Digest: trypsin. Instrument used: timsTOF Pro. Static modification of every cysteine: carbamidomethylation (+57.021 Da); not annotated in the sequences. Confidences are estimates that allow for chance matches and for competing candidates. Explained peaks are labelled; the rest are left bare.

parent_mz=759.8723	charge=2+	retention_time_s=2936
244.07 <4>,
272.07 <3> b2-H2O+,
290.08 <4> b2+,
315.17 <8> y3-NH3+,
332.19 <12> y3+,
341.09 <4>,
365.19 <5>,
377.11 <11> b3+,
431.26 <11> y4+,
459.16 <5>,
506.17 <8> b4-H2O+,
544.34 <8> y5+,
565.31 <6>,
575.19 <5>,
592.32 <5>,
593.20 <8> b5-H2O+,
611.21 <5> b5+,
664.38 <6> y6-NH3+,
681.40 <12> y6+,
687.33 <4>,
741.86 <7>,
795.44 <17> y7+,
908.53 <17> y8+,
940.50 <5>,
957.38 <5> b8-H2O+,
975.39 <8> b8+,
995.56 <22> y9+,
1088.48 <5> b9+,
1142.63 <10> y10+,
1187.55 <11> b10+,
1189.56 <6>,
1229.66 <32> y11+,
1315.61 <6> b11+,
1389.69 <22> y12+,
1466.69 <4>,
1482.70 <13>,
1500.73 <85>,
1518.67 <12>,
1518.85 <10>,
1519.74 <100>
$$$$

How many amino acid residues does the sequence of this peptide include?
The peptide has 13 residues.

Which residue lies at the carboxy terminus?
Lysine, i.e. K.

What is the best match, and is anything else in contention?
ECSFSLNHLVQGK, firm, 99%

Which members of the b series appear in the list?
b2, b3, b5, b8, b9, b10 and b11.

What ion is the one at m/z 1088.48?
m/z: 1088.48 | Ion: b9+ | Description: the first 9 residues (ECSFSLNHL), charge 1+

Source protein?
Sialic acid-binding Ig-like lectin 12 (A0A8C2FWS1, Cyprinus carpio), residues 90 to 102 (other genes whose proteins hold it: 8).